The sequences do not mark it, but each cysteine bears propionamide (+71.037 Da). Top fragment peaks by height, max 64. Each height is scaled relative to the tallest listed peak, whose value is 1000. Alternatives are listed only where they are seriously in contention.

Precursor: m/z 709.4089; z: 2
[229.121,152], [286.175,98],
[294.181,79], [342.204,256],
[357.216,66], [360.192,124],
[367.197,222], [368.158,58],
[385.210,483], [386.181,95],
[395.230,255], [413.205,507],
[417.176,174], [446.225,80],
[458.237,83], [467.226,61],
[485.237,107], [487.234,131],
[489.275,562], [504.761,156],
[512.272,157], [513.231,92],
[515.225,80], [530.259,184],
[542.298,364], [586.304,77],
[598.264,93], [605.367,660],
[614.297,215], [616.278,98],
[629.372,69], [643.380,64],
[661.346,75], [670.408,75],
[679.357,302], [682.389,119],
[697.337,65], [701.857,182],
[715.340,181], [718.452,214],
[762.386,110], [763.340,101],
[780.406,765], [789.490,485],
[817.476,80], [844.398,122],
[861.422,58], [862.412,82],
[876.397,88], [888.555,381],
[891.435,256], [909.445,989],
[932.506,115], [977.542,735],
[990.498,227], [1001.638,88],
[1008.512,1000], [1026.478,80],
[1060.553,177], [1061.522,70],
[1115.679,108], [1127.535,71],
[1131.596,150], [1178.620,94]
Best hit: SSQNLVAIPVYVK
Certainty: 0.99
Mods: none; Formula: C65H108N16O19; Monoisotopic mass: 1416.7977 Da; Precursor mass error: +3.9 ppm; Backbone bonds with an ion: 6 of 12; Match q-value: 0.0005; Protein: AP-3 complex subunit mu-1 (AP3M1, Q9Y2T2); Protein positions: 265-277; Species: Homo sapiens; Measured neutral mass: 1416.803 Da; Specificity: one end was not made by the enzyme
Fragment ions:
417.176,b4
513.231,b5-NH3
530.259,b5
605.367,y5
718.452,y6
789.490,y7
888.555,y8
1001.638,y9
1115.679,y10

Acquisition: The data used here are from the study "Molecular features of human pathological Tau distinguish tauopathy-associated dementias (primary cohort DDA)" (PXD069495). The material is from Homo sapiens. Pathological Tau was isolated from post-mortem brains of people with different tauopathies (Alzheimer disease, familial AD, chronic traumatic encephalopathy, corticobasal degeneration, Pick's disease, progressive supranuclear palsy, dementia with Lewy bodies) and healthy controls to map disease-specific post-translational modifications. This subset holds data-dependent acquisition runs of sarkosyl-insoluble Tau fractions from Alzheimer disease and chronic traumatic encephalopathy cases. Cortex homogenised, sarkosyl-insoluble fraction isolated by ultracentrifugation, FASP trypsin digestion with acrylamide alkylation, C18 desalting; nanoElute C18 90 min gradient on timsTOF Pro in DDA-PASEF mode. Recorded for this sample: material: cerebral cortex; clinical group: Alzheimer disease; extract: sarkosyl-insoluble fraction. Peptides were produced with trypsin as the protease. Data acquired on timsTOF Pro.